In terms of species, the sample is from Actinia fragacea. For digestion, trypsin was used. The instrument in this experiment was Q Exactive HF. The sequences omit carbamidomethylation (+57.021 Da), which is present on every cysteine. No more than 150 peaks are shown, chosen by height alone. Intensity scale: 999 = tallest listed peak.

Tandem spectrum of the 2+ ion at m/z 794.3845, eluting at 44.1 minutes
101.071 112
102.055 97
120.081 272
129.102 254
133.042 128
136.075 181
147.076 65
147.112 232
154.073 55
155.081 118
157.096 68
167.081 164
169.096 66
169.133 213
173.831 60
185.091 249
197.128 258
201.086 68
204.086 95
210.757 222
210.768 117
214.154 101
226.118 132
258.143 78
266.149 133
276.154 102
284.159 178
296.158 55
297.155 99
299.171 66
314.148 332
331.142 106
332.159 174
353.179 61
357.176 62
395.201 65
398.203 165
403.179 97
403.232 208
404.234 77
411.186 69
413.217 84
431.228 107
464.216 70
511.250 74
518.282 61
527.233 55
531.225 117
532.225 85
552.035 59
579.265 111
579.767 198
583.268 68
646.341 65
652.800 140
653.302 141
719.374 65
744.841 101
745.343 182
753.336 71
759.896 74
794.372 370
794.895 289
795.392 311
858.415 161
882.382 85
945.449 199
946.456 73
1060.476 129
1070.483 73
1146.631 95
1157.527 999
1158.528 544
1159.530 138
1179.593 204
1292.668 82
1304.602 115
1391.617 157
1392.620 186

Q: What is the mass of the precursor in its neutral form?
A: 1586.754 Da = 2 × (m/z − 1.00728).

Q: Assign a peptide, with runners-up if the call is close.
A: VPSFPDSPNEIEEK (confidence 99%)

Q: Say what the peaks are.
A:
102.055 imm. E
120.081 imm. F
129.102 y1-H2O
147.112 y1
157.096 internal PS-CO
167.081 internal PS-H2O
169.133 a2
185.091 internal PS
197.128 b2
258.143 y2-H2O
266.149 b3-H2O
276.154 y2
284.159 b3
314.148 internal PSF-H2O
332.159 internal PSF
357.176 internal NEI
403.232 a4
404.234 a4 isotope
413.217 b4-H2O
431.228 b4
464.216 y8-H2O 2+
518.282 y4
579.265 y10 2+
583.268 internal PNEIE
652.800 y11 2+
653.302 y11 2+ isotope
744.841 y13 2+
745.343 y13 2+ isotope
794.372 prec 2+
858.415 y7
945.449 y8
946.456 y8 isotope
1060.476 y9
1070.483 b10
1157.527 y10
1158.528 y10 isotope
1159.530 y10 2nd isotope
1304.602 y11
1391.617 y12
1392.620 y12 isotope

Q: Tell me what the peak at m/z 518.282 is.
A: Peak at m/z 518.282, assigned y4: the last 4 residues (IEEK), charge 1+.